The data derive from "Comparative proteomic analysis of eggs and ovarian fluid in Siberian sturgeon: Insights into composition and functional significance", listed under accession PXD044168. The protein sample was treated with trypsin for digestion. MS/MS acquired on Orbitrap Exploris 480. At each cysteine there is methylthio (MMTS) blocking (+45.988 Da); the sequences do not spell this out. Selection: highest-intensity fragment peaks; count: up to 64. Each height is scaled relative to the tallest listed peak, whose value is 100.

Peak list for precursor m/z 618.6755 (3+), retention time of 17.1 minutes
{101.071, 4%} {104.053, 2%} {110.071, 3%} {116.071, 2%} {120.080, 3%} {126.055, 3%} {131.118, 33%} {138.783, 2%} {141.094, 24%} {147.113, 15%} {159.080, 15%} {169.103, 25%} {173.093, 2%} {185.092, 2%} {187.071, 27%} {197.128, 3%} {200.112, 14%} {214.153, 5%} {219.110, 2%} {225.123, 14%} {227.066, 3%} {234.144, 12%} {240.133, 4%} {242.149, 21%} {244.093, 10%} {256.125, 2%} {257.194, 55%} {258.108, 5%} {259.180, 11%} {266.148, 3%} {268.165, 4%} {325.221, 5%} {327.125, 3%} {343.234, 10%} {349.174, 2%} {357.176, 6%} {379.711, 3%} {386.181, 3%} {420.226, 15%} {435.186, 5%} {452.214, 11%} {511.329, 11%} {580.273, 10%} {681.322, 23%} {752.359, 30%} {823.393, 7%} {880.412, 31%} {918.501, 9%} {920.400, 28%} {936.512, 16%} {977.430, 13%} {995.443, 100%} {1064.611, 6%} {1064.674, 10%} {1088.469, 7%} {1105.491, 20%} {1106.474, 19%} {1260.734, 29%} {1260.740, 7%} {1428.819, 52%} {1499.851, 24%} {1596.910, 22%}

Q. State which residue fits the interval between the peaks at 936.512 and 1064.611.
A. The interval measures 128.099 and matches lysine (K), residue mass 128.095.

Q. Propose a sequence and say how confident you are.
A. GEAPAPAPVKGEAPAPAPVK
Posterior probability: 99%
Competing matches: none in contention

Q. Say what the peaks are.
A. y15 at 1428.819, y13 at 1260.734, b2 at 187.071, y16 at 1499.851, y17 at 1596.910, y10 at 936.512, y1 at 147.113, y5 at 511.329, y3 at 343.234, b10 at 918.501, y11 at 1064.611, b3 at 258.108, y3-18 at 325.221, int APA at 240.133, int APV at 268.165, int PAP at 266.148

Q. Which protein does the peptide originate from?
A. Protein LIAT1 (EOD39_2049, A0A444U4Q7, Acipenser ruthenus), residues 3 to 22.

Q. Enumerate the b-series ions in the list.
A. b2, b3 and b10.